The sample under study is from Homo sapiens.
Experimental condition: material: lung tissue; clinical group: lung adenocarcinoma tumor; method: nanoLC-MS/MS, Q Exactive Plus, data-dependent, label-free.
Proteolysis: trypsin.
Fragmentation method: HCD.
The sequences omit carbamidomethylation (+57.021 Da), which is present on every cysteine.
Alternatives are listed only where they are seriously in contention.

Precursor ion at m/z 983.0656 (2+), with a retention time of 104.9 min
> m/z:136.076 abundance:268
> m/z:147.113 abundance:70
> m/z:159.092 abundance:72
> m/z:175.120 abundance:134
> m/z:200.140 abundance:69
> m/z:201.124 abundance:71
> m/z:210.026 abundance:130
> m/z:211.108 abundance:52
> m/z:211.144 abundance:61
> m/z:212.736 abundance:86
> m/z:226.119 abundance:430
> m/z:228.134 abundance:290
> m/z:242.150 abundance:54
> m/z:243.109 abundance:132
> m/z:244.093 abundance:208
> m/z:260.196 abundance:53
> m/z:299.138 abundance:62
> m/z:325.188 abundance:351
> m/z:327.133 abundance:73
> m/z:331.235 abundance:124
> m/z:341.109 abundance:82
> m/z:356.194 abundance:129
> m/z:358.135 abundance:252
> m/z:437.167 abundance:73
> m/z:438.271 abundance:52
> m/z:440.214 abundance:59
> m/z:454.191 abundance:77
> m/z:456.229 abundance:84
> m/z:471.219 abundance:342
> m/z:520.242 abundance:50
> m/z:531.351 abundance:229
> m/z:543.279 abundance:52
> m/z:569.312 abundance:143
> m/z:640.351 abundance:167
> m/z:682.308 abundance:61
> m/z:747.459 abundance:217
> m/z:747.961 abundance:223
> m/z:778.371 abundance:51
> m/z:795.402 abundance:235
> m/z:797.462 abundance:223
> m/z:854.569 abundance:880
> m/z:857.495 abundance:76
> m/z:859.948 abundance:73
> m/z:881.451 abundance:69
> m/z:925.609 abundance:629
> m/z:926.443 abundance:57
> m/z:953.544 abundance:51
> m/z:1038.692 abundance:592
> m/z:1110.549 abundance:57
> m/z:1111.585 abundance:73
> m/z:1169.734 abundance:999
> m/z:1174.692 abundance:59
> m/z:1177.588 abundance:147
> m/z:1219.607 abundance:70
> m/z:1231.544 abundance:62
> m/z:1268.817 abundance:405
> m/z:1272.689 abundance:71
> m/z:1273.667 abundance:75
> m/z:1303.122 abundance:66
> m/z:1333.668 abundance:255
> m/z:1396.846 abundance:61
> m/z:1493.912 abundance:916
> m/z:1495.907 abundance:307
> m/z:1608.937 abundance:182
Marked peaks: y1 = 147.113; y2 = 260.196; y3 = 331.235; y5 = 531.351; y8 = 854.569; y9 = 925.609; y10 = 1038.692; y11 = 1169.734; y12 = 1268.817; y13 = 1396.846; y14 = 1493.912; y14++ = 747.459; y15 = 1608.937; b2 = 228.134; b3 = 356.194; b4 = 471.219; b7 = 795.402; b8 = 926.443; b10 = 1110.549; b2-NH3 = 211.108; b4-NH3 = 454.191; b7-NH3 = 778.371; a2 = 200.140; int. IS = 201.124; int. PL = 211.144; int. PQ = 226.119; int. NQ = 243.109; int. QD = 244.093; int. PQV = 325.188; int. NQD = 358.135; int. DPQV = 440.214; int. PQVM = 456.229; int. PQVML = 569.312; int. PQVMLA = 640.351; y14++ 13C = 747.961
Hits:
1) INQDPQVMLAPLISIALK via the M+1 peak | 0.90
Elemental formula: C89H154N22O25S
Theoretical neutral mass: 1963.1176 Da
Cleavages seen: 13 of 17
From protein: Phosphoglucomutase-1 (PGM1, P36871)
Protein positions: 528-545